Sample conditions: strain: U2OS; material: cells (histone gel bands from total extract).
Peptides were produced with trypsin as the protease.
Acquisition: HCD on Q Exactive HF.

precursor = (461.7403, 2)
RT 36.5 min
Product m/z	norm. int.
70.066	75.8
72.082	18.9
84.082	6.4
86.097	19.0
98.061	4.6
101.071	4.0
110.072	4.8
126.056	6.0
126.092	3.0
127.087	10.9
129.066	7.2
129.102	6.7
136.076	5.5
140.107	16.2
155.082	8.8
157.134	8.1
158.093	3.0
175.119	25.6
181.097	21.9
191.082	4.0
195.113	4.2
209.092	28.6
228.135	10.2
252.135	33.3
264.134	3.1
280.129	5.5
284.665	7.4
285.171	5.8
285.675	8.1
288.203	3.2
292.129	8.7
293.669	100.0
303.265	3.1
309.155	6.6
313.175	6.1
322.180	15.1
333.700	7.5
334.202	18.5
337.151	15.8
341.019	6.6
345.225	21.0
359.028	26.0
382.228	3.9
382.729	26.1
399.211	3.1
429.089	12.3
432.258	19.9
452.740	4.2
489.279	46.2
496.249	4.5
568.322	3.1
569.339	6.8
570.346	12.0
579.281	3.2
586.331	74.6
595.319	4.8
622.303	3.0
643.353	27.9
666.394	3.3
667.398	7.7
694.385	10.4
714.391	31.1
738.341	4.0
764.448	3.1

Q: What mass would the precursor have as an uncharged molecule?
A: With 1.00728 as the proton mass, (m/z − 1.00728) × 2 = 921.466 Da.

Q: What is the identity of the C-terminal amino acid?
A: Arginine (R).

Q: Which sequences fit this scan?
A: (-17.03)-QPAGPGSGIR (confidence 99%)

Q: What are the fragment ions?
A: 70.066 -> P immonium | 86.097 -> L/I immonium | 101.071 -> Q immonium | 127.087 -> internal GP-CO | 129.066 -> internal AG | 155.082 -> internal GP | 158.093 -> y1-NH3 | 175.119 -> y1 | 181.097 -> a2 | 191.082 -> b2-H2O | 209.092 -> b2 | 252.135 -> a3 | 280.129 -> b3 | 284.665 -> y6-H2O 2+ | 288.203 -> y2 | 293.669 -> y6 2+ | 309.155 -> a4 | 313.175 -> y7-H2O 2+ | 322.180 -> y7 2+ | 337.151 -> b4 | 345.225 -> y3 | 432.258 -> y4 | 452.740 -> precursor-H2O 2+ | 489.279 -> y5 | 568.322 -> y6-H2O | 586.331 -> y6 | 643.353 -> y7 | 714.391 -> y8